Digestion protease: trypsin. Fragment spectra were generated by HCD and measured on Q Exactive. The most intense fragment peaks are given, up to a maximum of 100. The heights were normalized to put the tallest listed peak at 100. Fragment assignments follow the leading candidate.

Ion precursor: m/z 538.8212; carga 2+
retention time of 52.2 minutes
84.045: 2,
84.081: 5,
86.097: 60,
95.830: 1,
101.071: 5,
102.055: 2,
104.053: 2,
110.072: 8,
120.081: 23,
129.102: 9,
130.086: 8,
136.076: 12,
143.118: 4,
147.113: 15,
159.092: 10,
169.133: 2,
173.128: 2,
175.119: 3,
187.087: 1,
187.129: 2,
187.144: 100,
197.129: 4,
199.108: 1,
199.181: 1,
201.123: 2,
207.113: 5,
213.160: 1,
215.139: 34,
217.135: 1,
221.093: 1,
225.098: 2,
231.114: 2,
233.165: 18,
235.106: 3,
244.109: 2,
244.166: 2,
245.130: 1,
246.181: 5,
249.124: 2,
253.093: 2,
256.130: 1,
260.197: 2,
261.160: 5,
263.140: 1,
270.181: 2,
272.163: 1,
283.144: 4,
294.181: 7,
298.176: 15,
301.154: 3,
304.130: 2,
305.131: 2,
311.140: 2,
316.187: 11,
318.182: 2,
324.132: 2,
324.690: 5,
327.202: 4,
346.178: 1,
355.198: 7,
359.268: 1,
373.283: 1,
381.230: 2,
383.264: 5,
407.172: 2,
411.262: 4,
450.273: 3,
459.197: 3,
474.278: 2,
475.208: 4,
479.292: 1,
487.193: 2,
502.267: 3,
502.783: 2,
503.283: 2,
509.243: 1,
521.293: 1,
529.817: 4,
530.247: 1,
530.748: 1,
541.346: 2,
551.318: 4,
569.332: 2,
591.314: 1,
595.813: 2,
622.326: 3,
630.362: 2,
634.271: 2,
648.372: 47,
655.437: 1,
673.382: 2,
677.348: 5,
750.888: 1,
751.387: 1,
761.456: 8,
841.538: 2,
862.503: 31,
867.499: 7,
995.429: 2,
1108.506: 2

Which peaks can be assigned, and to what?
147.113 = y1 +K; 294.181 = y2 +F; 450.273 = y4 +GV; 551.318 = y5 +T; 648.372 = y6 +P; 324.690 = y6^2; 761.456 = y7 +L; 381.230 = y7^2; 862.503 = y8 +T; 215.139 = b2 +TL; 316.187 = b3 +T; 129.102 = y1-H2O; 130.086 = y1-NH3; 630.362 = y6-H2O; 479.292 = y9-H2O^2; 197.129 = b2-H2O; 298.176 = b3-H2O; 411.262 = b4-H2O; 187.144 = a2; 529.817 = parent-H2O^2; 199.108 = int. PT; 256.130 = int. PTG; 355.198 = int. PTGV; 502.267 = int. PTGVF; 84.081 = Imm-K-NH3; 86.097 = Imm-L/I; 120.081 = Imm-F

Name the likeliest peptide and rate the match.
TLTLPTGVFK [0.99]